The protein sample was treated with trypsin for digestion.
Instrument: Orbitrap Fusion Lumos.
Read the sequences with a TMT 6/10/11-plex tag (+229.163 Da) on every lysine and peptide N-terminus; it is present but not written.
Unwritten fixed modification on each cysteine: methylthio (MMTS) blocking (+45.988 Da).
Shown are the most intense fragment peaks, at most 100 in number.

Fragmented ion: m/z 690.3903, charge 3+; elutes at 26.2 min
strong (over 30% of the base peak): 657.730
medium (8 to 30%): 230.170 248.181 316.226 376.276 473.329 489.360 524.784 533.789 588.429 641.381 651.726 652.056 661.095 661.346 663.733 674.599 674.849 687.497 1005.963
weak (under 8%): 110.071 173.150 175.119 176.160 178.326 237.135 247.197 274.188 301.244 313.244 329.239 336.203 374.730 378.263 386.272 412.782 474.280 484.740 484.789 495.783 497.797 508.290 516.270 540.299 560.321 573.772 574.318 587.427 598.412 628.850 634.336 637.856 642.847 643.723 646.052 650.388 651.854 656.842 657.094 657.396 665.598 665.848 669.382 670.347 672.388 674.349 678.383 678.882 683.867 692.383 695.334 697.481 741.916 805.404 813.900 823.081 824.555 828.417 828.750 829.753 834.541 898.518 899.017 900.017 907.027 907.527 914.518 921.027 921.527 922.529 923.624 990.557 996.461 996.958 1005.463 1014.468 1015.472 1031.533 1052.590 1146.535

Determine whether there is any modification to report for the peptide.
Modified: yes (phosphorylation on S4).

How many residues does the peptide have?
13 amino acid residues.

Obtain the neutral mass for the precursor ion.
The neutral mass is 2068.149 Da, from (m/z − 1.00728) × 3.

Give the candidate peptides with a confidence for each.
RRHS(+79.97)GQDVHVVLK - 0.99

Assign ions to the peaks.
y1 +K	376.276
y2 +L	489.360
y3 +V	588.429
y4 +V	687.497
y5 +H	824.555
y5++	412.782
y6 +V	923.624
b1 +R	386.272
b7	1146.535
b7++	573.772
b4-H2O	828.417
b4-H3PO4++	374.730
b7-H3PO4++	524.784
b8-H3PO4++	574.318
b9-H3PO4++	642.847
b10-H3PO4++	692.383
b11-H3PO4++	741.916
precursor-H3PO4+++	657.730
internal-VHV	336.203
imm H	110.071
cleaved tag	230.170

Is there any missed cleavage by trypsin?
The chain stayed uncut after R1 and R2, which makes 2.